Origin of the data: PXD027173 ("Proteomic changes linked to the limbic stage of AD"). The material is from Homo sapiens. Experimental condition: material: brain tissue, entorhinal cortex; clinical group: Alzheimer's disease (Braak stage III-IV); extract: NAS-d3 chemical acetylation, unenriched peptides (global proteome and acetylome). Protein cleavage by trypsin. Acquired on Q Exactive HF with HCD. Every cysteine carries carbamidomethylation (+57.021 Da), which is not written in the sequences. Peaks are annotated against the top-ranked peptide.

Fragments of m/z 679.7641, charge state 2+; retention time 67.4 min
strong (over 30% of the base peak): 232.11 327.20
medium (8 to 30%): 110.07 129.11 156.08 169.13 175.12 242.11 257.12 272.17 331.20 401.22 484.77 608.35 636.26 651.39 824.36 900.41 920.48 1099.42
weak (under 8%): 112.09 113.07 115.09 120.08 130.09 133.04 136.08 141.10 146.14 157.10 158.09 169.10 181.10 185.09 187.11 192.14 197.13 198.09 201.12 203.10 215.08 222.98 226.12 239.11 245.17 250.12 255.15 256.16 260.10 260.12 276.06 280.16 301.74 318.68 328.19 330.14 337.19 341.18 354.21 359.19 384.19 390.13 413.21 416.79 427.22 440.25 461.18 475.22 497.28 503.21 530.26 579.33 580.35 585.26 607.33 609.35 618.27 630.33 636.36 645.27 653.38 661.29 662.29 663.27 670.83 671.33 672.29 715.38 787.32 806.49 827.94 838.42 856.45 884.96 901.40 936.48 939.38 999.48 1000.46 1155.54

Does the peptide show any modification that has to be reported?
Modifications to report: none.

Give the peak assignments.
175.12 y1 +R, 401.22 y3 +PE, 530.26 y4 +E, 661.29 y5 +M, 824.36 y6 +Y, 939.38 y7 +D, 1099.42 y8 +C, 158.09 y1-NH3, 384.19 y3-NH3, 133.04 a1, 232.11 a2, 112.09 Imm-R-NH3, 136.08 Imm-Y

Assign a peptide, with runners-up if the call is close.
CVCDYMEPER - 0.99

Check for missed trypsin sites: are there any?
Missed cleavages: none.

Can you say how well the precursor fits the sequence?
The computed m/z is 679.7623; the error is therefore +2.6 ppm.

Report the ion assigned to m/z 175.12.
The ion y1 accounts for m/z 175.12: the last residue (R), charge 1+.

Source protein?
Tuberin (TSC2, P49815), residues 644 to 653.